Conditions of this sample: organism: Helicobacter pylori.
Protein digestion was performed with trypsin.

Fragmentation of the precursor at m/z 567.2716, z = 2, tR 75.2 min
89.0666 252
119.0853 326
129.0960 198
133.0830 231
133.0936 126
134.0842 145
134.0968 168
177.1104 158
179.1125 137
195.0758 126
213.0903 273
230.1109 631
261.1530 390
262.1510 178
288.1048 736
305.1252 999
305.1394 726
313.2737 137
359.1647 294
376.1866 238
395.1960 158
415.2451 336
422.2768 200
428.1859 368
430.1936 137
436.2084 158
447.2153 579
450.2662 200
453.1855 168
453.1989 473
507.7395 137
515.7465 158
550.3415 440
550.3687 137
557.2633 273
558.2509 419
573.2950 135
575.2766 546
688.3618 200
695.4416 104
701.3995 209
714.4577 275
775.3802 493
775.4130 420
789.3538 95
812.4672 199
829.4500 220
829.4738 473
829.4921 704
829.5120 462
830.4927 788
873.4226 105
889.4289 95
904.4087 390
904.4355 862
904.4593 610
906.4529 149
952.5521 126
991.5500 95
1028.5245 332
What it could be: {"TQESIQADNK": "99%"}
Modifications: none; Theoretical neutral mass: 1132.5360 Da; Matched intensity: 29%; Backbone bonds with an ion: 7 of 9; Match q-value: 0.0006; Order taken from the database: T1-Q2, N9-K10
Ions assigned:
89.0666 252 unknown
119.0853 326 unknown
129.0960 198 unknown
133.0830 231 unknown
133.0936 126 unknown
134.0842 145 unknown
134.0968 168 unknown
177.1104 158 unknown
179.1125 137 unknown
195.0758 126 unknown
213.0903 273 b(2)-17
230.1109 631 b(2)
261.1530 390 y(2)
262.1510 178 unknown
288.1048 736 unknown
305.1252 999 unknown
305.1394 726 unknown
313.2737 137 unknown
359.1647 294 unknown
376.1866 238 y(3)
395.1960 158 unknown
415.2451 336 unknown
422.2768 200 unknown
428.1859 368 b(4)-18
430.1936 137 y(4)-17
436.2084 158 unknown
447.2153 579 y(4)
450.2662 200 unknown
453.1855 168 unknown
453.1989 473 unknown
507.7395 137 y(9)-18(2+)
515.7465 158 unknown
550.3415 440 unknown
550.3687 137 unknown
557.2633 273 y(5)-18
558.2509 419 y(5)-17
573.2950 135 unknown
575.2766 546 y(5)
688.3618 200 y(6)
695.4416 104 unknown
701.3995 209 unknown
714.4577 275 unknown
775.3802 493 y(7)
775.4130 420 unknown
789.3538 95 unknown
812.4672 199 unknown
829.4500 220 unknown
829.4738 473 unknown
829.4921 704 unknown
829.5120 462 unknown
830.4927 788 unknown
873.4226 105 unknown
889.4289 95 unknown
904.4087 390 unknown
904.4355 862 y(8)
904.4593 610 unknown
906.4529 149 unknown
952.5521 126 unknown
991.5500 95 unknown
1028.5245 332 unknown